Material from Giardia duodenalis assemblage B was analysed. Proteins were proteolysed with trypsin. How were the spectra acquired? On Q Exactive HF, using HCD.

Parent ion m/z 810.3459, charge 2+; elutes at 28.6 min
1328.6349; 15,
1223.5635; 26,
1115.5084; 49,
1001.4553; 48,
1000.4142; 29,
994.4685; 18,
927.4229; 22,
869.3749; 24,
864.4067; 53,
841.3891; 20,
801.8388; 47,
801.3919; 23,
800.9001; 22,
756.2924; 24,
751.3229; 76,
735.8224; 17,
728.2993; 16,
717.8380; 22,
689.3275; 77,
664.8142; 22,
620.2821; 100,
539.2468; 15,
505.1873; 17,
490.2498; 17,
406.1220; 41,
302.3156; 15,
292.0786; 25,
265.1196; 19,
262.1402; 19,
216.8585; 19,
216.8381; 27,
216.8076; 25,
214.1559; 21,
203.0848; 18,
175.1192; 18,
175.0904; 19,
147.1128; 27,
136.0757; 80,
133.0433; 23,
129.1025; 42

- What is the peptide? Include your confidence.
  C(cam)MNVNHLMPTSC(cam)R - secure

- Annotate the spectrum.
  620.2821: y5
751.3229: y6
864.4067: y7
1115.5084: y9
801.8388: prec-NH3²⁺
406.1220: b3
1000.4142: b8
292.0786: b2
756.2924: b6
869.3749: b7
133.0433: a1
664.8142: y11²⁺
175.1192: y1
505.1873: b4
728.2993: a6

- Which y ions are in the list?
  y1, y5, y6, y7, y9 and y11.

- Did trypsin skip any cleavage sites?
  Missed sites: 0.

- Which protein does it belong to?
  LSU ribosomal protein L27E (QR46_2595, A0A132NTN5), residues 72 to 84.

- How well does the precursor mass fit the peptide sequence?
  The calculated value is m/z 810.3491, and the resulting error is -4.0 ppm.